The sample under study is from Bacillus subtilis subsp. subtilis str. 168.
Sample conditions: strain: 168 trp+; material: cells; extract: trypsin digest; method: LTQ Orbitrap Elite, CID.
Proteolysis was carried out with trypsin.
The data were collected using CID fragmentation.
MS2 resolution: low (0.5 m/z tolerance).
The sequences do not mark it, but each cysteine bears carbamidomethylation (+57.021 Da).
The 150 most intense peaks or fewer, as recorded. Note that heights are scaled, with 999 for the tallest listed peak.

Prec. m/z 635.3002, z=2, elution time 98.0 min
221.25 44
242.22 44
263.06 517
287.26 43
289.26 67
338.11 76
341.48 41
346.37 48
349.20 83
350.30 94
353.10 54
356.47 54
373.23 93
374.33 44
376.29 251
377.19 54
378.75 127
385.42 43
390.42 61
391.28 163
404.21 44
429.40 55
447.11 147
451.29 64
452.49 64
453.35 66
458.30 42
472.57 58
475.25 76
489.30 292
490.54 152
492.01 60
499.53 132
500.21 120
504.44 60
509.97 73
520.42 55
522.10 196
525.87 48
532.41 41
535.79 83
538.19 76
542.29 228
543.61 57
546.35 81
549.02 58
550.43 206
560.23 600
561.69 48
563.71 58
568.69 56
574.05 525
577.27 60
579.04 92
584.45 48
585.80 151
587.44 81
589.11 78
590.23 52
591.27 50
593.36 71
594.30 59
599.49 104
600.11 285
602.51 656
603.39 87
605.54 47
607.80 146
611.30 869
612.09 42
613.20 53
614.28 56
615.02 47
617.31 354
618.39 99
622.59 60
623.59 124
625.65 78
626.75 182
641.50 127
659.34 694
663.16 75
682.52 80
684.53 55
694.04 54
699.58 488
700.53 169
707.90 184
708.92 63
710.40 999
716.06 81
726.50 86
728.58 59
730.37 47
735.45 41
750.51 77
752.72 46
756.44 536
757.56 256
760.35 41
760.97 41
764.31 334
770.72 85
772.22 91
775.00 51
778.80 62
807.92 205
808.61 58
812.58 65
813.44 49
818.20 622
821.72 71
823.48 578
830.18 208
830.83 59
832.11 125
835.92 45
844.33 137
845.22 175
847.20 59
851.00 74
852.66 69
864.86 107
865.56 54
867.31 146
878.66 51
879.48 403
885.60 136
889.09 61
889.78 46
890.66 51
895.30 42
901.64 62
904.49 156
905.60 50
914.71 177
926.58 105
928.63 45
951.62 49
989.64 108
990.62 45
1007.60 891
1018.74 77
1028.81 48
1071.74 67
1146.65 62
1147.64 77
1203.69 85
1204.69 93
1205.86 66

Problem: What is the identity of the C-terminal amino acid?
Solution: That is phenylalanine (F).

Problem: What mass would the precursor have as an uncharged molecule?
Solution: Result 1268.586 Da; calc: (m/z − 1.00728) × 2.

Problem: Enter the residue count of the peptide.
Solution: Residue count: 12.

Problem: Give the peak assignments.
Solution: 263.06 -> y2; 391.28 -> y3; 611.30 -> y5; 710.40 -> y6; 823.48 -> y7; 951.62 -> y9; 376.29 -> b4; 447.11 -> b5; 560.23 -> b6; 659.34 -> b7; 879.48 -> b9; 1007.60 -> b10; 373.23 -> y3-H2O; 542.29 -> b6-H2O; 377.19 -> b4 M+1

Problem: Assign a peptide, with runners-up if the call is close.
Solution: GCTGAIVGYQPF (prob. 99%)

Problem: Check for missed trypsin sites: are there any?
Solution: There are none.

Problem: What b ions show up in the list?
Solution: b4, b5, b6, b7, b9 and b10.

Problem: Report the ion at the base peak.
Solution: That's y6 at m/z 710.40, in other words the last 6 residues (VGYQPF), charge 1+.